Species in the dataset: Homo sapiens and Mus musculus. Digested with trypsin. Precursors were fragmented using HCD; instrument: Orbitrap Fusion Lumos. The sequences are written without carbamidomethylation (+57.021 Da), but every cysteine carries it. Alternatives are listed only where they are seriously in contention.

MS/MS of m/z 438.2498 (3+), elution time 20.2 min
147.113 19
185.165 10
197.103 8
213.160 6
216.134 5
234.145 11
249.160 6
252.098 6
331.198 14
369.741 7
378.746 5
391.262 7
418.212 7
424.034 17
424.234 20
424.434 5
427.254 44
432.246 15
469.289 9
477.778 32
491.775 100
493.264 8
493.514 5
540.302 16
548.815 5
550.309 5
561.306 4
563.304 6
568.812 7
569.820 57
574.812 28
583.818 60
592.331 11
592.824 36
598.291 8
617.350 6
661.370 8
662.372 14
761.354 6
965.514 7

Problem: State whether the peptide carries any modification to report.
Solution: No modification to report.

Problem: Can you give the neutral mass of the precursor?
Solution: The expression (m/z − 1.00728) × 3 evaluates to 1311.728 Da.

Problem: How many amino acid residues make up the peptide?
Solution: 12 residues.

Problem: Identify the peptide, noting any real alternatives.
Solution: GRLAALRDEPSK - near certain

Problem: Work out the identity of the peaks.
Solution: 147.113 = y1; 197.103 = b2-NH3; 216.134 = y2-H2O; 234.145 = y2; 331.198 = y3; 369.741 = b7^2+; 427.254 = b8^2+; 432.246 = precursor-H2O^3+; 469.289 = b5; 491.775 = b9^2+; 540.302 = b10^2+; 550.309 = y10^2+; 574.812 = b11-H2O^2+; 583.818 = b11^2+; 965.514 = b9-NH3

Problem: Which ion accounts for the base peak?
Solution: m/z 491.775 is labelled b9^2+, which refers to the first 9 residues (GRLAALRDE), charge 2+.